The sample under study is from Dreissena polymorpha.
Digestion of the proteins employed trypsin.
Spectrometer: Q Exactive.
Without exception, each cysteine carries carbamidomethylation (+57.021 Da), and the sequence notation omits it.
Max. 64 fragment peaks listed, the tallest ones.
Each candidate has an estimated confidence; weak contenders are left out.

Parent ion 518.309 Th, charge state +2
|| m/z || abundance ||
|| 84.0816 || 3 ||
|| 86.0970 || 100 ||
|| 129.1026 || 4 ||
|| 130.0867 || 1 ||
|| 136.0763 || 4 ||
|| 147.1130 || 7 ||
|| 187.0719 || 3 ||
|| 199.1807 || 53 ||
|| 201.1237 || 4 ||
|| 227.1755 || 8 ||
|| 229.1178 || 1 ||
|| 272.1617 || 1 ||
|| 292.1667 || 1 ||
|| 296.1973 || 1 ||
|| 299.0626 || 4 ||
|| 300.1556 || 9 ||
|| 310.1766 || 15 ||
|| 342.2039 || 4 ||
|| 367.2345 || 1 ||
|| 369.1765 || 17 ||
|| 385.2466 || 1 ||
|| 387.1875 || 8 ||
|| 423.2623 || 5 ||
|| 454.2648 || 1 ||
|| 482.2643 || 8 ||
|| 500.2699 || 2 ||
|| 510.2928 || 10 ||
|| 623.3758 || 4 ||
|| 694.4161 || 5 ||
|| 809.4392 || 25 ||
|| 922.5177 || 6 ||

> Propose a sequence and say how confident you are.
LLDVFSTIK, 0.98

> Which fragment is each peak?
| m/z | ion |
|---|---|
| 86.10 | immonium L/I |
| 199.18 | a2+ |
| 809.44 | y7+ |
| 227.18 | b2+ |
| 147.11 | y1+ |
| 922.52 | y8+ |
| 694.42 | y6+ |
| 423.26 | b4-H2O+ |
| 201.12 | int(LD-CO) |
| 342.20 | b3+ |
| 129.10 | y1-H2O+ |
| 84.08 | immonium K-NH3 |
| 229.12 | int(LD) |
| 130.09 | y1-NH3+ |

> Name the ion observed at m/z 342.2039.
m/z 342.2039 is assigned as b3+, that is, the first 3 residues (LLD), charge 1+.

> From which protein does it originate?
Coatomer subunit beta (DPMN_050297, A0A9D4HM55), residues 484 to 492.

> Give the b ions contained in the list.
b2 and b3.